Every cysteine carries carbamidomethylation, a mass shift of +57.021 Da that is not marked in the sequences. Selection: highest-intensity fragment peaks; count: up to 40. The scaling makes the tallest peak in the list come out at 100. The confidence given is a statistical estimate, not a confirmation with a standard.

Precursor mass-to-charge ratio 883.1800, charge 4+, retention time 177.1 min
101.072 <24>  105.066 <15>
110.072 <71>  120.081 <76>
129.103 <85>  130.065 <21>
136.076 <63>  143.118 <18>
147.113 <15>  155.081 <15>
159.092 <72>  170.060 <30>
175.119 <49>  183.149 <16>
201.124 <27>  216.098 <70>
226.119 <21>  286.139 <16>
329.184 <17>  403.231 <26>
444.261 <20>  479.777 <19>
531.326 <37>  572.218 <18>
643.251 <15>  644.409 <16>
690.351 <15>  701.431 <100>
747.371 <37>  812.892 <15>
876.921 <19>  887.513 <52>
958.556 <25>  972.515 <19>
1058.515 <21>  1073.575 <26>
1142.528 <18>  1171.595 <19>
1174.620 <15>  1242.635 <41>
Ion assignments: {"y1+": 175.12, "y3+": 403.23, "y4+": 531.33, "y5+": 644.41, "y6+": 701.43, "y7+": 887.51, "y7++": 444.26, "y8+": 958.56, "y8++": 479.78, "y9+": 1073.58, "y10+": 1174.62, "b2+": 216.10, "b3+": 329.18, "b9+": 1058.52, "b10+": 1171.60, "b11+": 1242.64, "b12++": 690.35, "b13++": 747.37, "b14++": 812.89, "b15++": 876.92, "b20++": 1142.53, "int. LS": 201.12, "immonium Q": 101.07, "immonium H": 110.07, "immonium W": 159.09}
First choice: SQILSDREEIAHNMQSTLDDATDAWGIKVER isolated at M+1 (prob. 0.90)
PTMs: none | Chemical formula: C148H238N44O54S | Calculated monoisotopic mass: 3527.6951 Da | Source protein: Stomatin (STOM, P27105) | Location: 161-191 | Protein's organism: Homo sapiens | Residues whose order the peaks leave open: S1-Q2, L4-E9, S16-D20, V29-E30

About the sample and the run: Derived from Homo sapiens. Sample conditions: material: peripheral blood mononuclear cells; treatment: inflammatory stimulation plus dexamethasone; extract: cytoplasmic proteins. The method of fragmentation was HCD.